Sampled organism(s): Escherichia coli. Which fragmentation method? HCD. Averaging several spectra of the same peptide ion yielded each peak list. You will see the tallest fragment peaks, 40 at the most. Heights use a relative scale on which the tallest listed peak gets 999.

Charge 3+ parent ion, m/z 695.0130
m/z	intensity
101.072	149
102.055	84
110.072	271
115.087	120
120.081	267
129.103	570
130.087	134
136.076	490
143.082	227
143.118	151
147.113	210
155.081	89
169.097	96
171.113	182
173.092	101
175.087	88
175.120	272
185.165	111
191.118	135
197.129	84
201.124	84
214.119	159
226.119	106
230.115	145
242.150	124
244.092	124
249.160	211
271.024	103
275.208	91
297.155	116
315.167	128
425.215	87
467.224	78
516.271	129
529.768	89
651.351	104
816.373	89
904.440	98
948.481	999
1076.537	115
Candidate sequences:
- YLEHDRVYIFENGGDKK 60%
- something else 40%
Fragment annotation:
m/z 147.113: y1
m/z 275.208: y2
m/z 1076.537: b8
m/z 129.103: y1-H2O
m/z 130.087: y1-NH3
m/z 529.768: b8-H2O^2
m/z 249.160: a2
m/z 102.055: Imm-E
m/z 110.072: Imm-H
m/z 120.081: Imm-F
m/z 136.076: Imm-Y